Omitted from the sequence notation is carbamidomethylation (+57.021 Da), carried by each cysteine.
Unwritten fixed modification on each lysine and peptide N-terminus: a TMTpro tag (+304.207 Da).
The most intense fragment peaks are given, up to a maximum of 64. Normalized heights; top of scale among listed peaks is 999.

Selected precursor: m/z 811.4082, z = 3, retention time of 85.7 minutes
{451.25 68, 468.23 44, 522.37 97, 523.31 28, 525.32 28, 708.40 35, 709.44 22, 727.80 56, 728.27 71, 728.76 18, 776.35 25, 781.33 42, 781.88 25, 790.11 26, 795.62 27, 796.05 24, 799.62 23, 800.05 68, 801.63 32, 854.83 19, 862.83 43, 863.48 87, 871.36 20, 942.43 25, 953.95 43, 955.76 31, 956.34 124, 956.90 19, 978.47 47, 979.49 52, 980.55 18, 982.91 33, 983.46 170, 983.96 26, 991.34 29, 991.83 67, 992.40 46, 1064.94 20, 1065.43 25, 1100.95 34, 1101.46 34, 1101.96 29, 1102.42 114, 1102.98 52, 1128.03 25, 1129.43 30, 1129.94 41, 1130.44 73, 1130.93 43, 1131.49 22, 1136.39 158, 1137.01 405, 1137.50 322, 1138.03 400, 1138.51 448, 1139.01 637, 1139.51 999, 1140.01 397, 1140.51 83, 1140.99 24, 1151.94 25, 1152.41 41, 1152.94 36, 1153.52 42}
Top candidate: unassigned
Neutral mass: 2431.203 Da

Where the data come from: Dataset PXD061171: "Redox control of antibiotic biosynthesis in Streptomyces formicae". Sample: Streptomyces formicae. Proteolysis was carried out with trypsin. Setup: Orbitrap Eclipse, CID. Fragment masses are of low resolution, good to about 0.5 m/z.